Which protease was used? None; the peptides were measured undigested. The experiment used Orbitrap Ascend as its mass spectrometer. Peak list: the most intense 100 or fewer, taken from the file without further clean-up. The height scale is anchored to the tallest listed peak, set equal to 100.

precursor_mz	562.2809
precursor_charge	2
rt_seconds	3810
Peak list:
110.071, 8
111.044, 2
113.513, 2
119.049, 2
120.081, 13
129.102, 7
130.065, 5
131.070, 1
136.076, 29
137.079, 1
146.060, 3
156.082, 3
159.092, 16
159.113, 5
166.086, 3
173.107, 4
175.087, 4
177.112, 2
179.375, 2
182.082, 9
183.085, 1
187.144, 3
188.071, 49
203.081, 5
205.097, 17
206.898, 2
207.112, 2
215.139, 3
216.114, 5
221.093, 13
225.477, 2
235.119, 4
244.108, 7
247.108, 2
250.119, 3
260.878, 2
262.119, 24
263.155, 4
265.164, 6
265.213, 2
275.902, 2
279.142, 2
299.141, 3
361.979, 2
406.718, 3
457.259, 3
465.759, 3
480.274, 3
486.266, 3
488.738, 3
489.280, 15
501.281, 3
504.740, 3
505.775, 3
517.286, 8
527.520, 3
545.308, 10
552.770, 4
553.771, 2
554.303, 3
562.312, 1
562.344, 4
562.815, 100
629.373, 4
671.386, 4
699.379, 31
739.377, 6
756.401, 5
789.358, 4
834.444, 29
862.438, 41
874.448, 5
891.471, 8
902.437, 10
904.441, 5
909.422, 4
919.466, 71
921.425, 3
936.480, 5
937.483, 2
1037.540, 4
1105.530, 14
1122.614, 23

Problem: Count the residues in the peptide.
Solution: The peptide has 9 residues.

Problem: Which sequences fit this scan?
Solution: ITRDVNYGW
Certainty: almost certain

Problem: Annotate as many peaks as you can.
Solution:
mz,ion
205.097,y1 +W
262.119,y2 +G
909.422,y7
215.139,b2 +IT
486.266,b4 +RD
699.379,b6 +VN
862.438,b7 +Y
919.466,b8 +G
244.108,y2-18
902.437,b8-17
187.144,a2
671.386,a6
834.444,a7
891.471,a8
221.093,internal-YG
136.076,imm. Y
159.092,imm. W
137.079,imm. Y isotope

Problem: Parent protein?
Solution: Cytochrome b (MT-CYB, P00156), residues 69 to 77.